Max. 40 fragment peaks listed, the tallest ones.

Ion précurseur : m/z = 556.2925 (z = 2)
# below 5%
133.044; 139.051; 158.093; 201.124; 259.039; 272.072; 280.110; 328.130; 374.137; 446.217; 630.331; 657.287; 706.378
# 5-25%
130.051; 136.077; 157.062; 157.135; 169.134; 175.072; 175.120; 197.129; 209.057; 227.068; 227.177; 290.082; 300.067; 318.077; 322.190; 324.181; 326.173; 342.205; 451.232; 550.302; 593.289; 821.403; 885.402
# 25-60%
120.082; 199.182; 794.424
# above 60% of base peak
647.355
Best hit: LIDIFM[Oxidation]GMR
Certainty: fair
Next best: LIDIFMGM[Oxidation]R, speculative
These differ only in where the modification sits.
Neutral mass: 1110.570 Da
Matched peaks for the first candidate:
120.082	immonium F
158.093	y1-17
175.120	y1
199.182	a2
227.177	b2
342.205	b3
446.217	y4-64
593.289	y5-64
657.287	y5
706.378	y6-64
821.403	y7-64
885.402	y7

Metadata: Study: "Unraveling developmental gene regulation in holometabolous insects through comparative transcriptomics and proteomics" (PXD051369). The material is from Bombyx mori. Sample details: material: whole animal; time: egg, freshly laid (white); stage: egg. The protease used was trypsin. How were the spectra acquired? On Orbitrap Exploris 480, using HCD.